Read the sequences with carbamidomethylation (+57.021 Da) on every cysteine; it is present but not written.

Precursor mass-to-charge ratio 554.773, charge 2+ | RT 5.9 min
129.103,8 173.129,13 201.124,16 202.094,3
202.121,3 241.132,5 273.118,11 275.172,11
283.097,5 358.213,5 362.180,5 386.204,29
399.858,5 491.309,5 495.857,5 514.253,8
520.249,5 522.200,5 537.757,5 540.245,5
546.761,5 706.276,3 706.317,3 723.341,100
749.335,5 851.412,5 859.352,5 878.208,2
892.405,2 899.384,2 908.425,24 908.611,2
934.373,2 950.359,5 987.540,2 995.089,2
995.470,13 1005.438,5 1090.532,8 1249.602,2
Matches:
- LSGQPNSYSR - 90%
Modified residues: none | Elemental formula: C46H73N15O17 | Calculated mass: 1107.5309 Da | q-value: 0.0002 | Neutral mass: 1107.531 Da | Order not shown by the fragments: P5-R10
Annotated peaks: [(173.129, "a2"), (201.124, "b2"), (362.180, "y6++"), (386.204, "b4"), (706.317, "y6-NH3"), (723.341, "y6"), (851.412, "y7"), (908.425, "y8"), (995.470, "y9")]

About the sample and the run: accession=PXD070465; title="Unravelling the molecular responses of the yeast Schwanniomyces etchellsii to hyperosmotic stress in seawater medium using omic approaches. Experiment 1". Protease used: trypsin. Spectrometer: TripleTOF 6600+.